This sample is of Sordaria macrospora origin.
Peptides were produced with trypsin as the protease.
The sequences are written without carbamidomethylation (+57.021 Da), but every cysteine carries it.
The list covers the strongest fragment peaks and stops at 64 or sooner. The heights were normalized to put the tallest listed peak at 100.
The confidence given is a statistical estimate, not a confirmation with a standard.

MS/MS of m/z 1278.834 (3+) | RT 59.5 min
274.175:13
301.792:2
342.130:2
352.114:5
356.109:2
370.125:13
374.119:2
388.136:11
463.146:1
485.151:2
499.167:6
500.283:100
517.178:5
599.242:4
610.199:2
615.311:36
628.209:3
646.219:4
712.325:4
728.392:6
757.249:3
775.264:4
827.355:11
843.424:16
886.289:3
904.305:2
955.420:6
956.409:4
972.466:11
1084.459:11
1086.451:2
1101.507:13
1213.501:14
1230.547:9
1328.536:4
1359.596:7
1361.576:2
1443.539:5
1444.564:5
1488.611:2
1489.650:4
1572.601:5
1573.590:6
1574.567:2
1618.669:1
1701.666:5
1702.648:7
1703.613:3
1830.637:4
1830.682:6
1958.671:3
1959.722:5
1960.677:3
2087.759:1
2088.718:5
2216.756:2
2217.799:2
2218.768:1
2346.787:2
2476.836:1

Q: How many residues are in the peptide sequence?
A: It has 31 residues.

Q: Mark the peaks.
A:
500.283 → y4
615.311 → y5
728.392 → y6
843.424 → y7
972.466 → y8
1101.507 → y9
1230.547 → y10
1359.596 → y11
599.242 → b5
712.325 → b6
827.355 → b7
955.420 → b8
1084.459 → b9
1213.501 → b10
1328.536 → b11
1443.539 → b12
1572.601 → b13
1830.682 → b15
1959.722 → b16
2217.799 → b18
342.130 → int(DPE)
356.109 → int(EED-H2O)
370.125 → int(EEE-H2O)
374.119 → int(EED)
388.136 → int(EEE)
517.178 → int(EEEE)

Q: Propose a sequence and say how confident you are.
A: (pyro)-QDDTRLDQEEDDEEEEEEEEEEEEDIDPEVR
How sure: 0.99
Other possibilities: -

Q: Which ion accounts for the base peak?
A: m/z 500.283: y4, the last 4 residues (PEVR), charge 1+.

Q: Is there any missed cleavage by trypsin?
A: The enzyme failed to cut after R5, giving a count of 1.

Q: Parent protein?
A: SH3 domain-containing protein (SMACR_07376, A0A8S8ZRZ9), residues 414 to 444.

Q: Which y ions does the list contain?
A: y4, y5, y6, y7, y8, y9, y10 and y11.